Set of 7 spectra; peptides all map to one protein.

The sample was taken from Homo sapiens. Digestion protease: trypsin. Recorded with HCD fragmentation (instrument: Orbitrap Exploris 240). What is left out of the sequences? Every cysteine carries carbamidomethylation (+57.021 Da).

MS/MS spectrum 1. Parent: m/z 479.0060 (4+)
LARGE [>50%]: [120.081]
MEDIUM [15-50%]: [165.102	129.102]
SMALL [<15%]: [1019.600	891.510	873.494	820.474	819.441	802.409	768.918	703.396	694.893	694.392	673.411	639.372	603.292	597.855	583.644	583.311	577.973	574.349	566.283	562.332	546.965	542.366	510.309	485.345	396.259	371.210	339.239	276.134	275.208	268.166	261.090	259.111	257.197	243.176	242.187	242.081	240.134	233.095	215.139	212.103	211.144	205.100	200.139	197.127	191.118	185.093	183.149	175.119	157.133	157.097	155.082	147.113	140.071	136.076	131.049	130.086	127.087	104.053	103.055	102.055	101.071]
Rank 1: FQTMEEKKAFMGPLKK - 99%
Ion assignments: 101.07: imm(Q) | 102.06: imm(E) | 104.05: imm(M) | 120.08: imm(F) | 127.09: int GP-CO | 129.10: y1-H2O | 130.09: y1-NH3 | 147.11: y1 | 155.08: int GP | 183.15: int PL-CO | 200.14: int KA | 205.10: int TM-CO | 211.14: int PL | 233.10: int TM | 242.19: int LK | 243.18: y4^2 | 257.20: y2-H2O | 259.11: b2-NH3 | 261.09: int ME | 268.17: int GPL | 275.21: y2 | 276.13: b2 | 339.24: int PLK | 396.26: int GPLK | 485.35: y4 | 510.31: y9^2 | 542.37: y5 | 574.35: y10^2 | 673.41: y6 | 694.39: y12-H2O^2 | 694.89: y12-H2O^2 isotope | 703.40: y12^2 | 768.92: y13^2 | 819.44: y14^2 | 820.47: y7 | 891.51: y8 | 1019.60: y9

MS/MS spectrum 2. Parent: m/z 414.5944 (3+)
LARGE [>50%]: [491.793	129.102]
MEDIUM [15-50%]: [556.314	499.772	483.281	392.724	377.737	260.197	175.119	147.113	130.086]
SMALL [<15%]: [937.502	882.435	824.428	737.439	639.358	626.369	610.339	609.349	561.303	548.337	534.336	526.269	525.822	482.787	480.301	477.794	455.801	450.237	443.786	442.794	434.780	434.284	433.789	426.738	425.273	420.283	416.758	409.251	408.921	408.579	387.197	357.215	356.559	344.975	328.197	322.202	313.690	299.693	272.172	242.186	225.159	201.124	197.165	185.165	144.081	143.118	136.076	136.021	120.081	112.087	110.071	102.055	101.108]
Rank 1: RRALEKIDLK - 99%
Ion assignments: 101.11: imm(K) | 102.06: imm(E) | 112.09: imm(R-NH3) | 129.10: y1-H2O | 130.09: y1-NH3 | 147.11: y1 | 242.19: y2-H2O | 260.20: y2 | 313.69: b5^2 | 357.22: y3-H2O | 377.74: b6^2 | 408.92: parent-NH3^3 | 425.27: b7-H2O^2 | 434.28: b7^2 | 480.30: b4-NH3 | 482.79: b8-H2O^2 | 483.28: b8-NH3^2 | 491.79: b8^2 | 534.34: y9-H2O^2 | 548.34: b9^2 | 609.35: b5-NH3 | 626.37: b5 | 737.44: b6-NH3

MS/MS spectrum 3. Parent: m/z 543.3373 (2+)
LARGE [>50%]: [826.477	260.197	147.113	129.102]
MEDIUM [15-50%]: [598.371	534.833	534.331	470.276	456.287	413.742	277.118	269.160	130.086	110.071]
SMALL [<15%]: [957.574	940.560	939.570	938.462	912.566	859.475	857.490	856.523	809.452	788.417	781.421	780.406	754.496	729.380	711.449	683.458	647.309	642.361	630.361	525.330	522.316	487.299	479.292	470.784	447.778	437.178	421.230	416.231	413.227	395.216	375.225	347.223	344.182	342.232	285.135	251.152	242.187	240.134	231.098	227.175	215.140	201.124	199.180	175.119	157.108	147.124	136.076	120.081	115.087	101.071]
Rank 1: RALEKIDLK - 95%
Ion assignments: 129.10: y1-H2O | 130.09: y1-NH3 | 147.11: y1 | 242.19: y2-H2O | 260.20: y2 | 347.22: b6-H2O^2 | 375.23: y3 | 413.74: b7^2 | 456.29: y8-H2O^2 | 470.28: b4 | 534.33: parent-H2O^2 | 534.83: parent-NH3^2 | 598.37: b5 | 683.46: a6 | 711.45: b6 | 809.45: b7-NH3 | 826.48: b7 | 939.57: b8

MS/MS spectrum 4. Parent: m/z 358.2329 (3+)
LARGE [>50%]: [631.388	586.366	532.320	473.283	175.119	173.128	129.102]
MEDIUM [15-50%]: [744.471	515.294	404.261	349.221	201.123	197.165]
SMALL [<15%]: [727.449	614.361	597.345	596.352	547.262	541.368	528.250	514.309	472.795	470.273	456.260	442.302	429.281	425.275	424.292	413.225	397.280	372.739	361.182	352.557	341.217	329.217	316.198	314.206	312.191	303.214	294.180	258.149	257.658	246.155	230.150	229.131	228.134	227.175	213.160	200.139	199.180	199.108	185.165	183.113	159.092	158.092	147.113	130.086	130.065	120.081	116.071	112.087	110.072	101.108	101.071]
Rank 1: KSLLVQTKR - 99%
Ion assignments: 101.07: imm(Q) | 101.11: a1 | 112.09: imm(R-NH3) | 158.09: y1-NH3 | 173.13: int SL-CO | 175.12: y1 | 183.11: int SL-H2O | 185.17: int LV-CO | 199.11: b2-NH3 | 199.18: int LL-CO | 200.14: int VQ-CO | 201.12: int SL | 213.16: int LV | 227.18: int LL | 228.13: int VQ | 230.15: int TK | 257.66: y4-H2O^2 | 258.15: y4-NH3^2 | 303.21: y2 | 312.19: b3-NH3 | 314.21: int SLL | 316.20: y5^2 | 329.22: b3 | 341.22: int LVQ | 352.56: parent-NH3^3 | 372.74: y6^2 | 404.26: y3 | 424.29: b4-H2O | 425.28: b4-NH3 | 429.28: y7^2 | 442.30: b4 | 472.80: y8^2 | 514.31: y4-H2O | 515.29: y4-NH3 | 532.32: y4 | 541.37: b5 | 614.36: y5-NH3 | 631.39: y5 | 727.45: y6-NH3 | 744.47: y6

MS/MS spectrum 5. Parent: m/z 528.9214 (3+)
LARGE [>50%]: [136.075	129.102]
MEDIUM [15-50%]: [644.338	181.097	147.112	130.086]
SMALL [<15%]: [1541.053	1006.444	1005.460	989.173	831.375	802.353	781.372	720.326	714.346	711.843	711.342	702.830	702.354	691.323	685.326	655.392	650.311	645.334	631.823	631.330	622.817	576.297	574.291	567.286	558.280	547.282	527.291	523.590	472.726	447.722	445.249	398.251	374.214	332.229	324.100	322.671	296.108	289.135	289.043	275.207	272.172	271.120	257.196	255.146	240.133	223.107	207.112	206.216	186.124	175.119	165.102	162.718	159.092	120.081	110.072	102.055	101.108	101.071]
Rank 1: YCKKWQDEDGKK - 99%
Ion assignments: 101.07: imm(Q) | 101.11: imm(K) | 102.06: imm(E) | 129.10: y1-H2O | 130.09: y1-NH3 | 136.08: imm(Y) | 147.11: y1 | 159.09: imm(W) | 257.20: y2-H2O | 275.21: y2 | 296.11: a2 | 324.10: b2 | 332.23: y3 | 447.72: b6^2 | 567.29: y9^2 | 576.30: y5 | 622.82: y10-NH3^2 | 631.33: y10^2 | 691.32: y6 | 702.83: y11-NH3^2 | 711.34: y11^2 | 711.84: y11^2 isotope | 802.35: y7-NH3 | 1005.46: y8

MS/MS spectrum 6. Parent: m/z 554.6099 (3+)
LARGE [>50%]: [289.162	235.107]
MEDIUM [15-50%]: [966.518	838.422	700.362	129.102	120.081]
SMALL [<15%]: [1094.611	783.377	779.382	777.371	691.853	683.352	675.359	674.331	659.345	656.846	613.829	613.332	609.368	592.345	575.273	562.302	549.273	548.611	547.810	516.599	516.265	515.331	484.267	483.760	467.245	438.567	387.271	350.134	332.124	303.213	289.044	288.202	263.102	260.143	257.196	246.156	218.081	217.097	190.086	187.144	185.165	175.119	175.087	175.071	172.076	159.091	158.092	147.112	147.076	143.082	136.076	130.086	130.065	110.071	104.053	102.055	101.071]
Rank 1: DFSSMKKYCQVIR - 99%
Ion assignments: 101.07: imm(Q) | 104.05: imm(M) | 120.08: imm(F) | 136.08: imm(Y) | 147.08: int SS-CO | 158.09: y1-NH3 | 175.07: int SS | 175.12: y1 | 235.11: a2 | 257.20: int KK | 260.14: int MK | 263.10: b2 | 288.20: y2 | 332.12: b3-H2O | 350.13: b3 | 387.27: y3 | 467.25: y11^3 | 483.76: y7^2 | 484.27: y7^2 isotope | 515.33: y4 | 516.27: y12^3 | 516.60: y12^3 isotope | 547.81: y8^2 | 613.33: y9^2 | 613.83: y9^2 isotope | 656.85: y10^2 | 675.36: y5 | 691.85: y11-NH3^2 | 700.36: y11^2 | 838.42: y6 | 966.52: y7 | 1094.61: y8

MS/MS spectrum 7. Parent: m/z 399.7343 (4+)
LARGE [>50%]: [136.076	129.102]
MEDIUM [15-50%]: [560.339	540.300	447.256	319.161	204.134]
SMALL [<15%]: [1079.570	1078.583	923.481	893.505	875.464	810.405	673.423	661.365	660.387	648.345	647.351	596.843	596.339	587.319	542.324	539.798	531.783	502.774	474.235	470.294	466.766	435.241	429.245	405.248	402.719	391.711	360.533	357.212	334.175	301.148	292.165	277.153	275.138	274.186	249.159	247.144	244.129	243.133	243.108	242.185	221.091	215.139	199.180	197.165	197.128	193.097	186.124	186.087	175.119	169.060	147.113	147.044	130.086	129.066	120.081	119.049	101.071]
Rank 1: IYKIGQGYLIKDGK - 99%
Ion assignments: 101.07: imm(Q) | 129.10: y1-H2O | 130.09: y1-NH3 | 136.08: imm(Y) | 147.11: y1 | 186.09: int GQ | 186.12: y2-H2O | 193.10: int GY-CO | 204.13: y2 | 221.09: int GY | 242.19: int KI | 243.11: int GQG | 244.13: int KD | 249.16: a2 | 277.15: b2 | 292.17: int YK | 301.15: y3-H2O | 319.16: y3 | 334.18: int GYL | 357.21: int IKD | 405.25: b3 | 429.25: y4-H2O | 447.26: y4 | 470.29: int LIKD | 502.77: y9-NH3^2 | 539.80: y10^2 | 542.32: y5-H2O | 560.34: y5 | 596.34: y11^2 | 660.39: y12^2 | 673.42: y6 | 893.51: y8 | 1078.58: y10

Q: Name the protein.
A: Large ribosomal subunit protein uL3 (RPL3, P39023).

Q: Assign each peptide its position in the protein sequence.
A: YCKKWQDEDGKK (133-144), DFSSMKKYCQVIR (149-161), IYKIGQGYLIKDGK (284-297), KSLLVQTKR (349-357), RRALEKIDLK (357-366), RALEKIDLK (358-366), FQTMEEKKAFMGPLKK (379-394).

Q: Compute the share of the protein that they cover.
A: 73/403 residues (18%).